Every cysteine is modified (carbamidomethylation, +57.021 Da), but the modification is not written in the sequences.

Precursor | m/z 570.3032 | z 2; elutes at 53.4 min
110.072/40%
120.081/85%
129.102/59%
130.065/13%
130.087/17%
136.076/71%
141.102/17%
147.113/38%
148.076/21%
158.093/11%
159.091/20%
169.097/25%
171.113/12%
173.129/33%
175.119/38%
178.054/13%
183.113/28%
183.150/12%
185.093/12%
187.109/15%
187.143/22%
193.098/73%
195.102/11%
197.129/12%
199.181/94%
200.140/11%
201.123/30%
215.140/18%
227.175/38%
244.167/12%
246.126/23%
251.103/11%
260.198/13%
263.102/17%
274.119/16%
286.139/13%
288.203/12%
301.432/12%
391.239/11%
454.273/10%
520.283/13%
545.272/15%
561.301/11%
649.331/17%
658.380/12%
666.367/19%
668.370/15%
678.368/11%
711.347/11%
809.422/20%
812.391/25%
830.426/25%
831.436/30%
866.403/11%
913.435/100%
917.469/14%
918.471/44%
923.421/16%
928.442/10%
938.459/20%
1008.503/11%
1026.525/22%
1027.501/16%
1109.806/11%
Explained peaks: [(147.11, "y1+"), (260.20, "y2+"), (391.24, "y3+"), (520.28, "y4+"), (649.33, "y5+"), (812.39, "y6+"), (913.44, "y7+"), (1026.53, "y8+"), (227.18, "b2+"), (129.10, "y1-H2O+"), (130.09, "y1-NH3+"), (1008.50, "y8-H2O+"), (199.18, "a2+"), (561.30, "precursor-H2O++"), (136.08, "imm. Y")]
Ranked matches:
#1 ILTYEEMIK, 0.99
Molecular formula: C52H86N10O16S | Calculated mass: 1138.5944 Da | Precursor error: -2.2 ppm | Bonds covered: 8 of 8 | Precursor neutral mass: 1138.592 Da

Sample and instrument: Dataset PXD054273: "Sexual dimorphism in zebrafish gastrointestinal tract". Organism(s): Danio rerio. The sample: material: gastrointestinal tract. Cleavage enzyme: trypsin. Tandem mass spectra were obtained on Q Exactive HF by means of HCD fragmentation.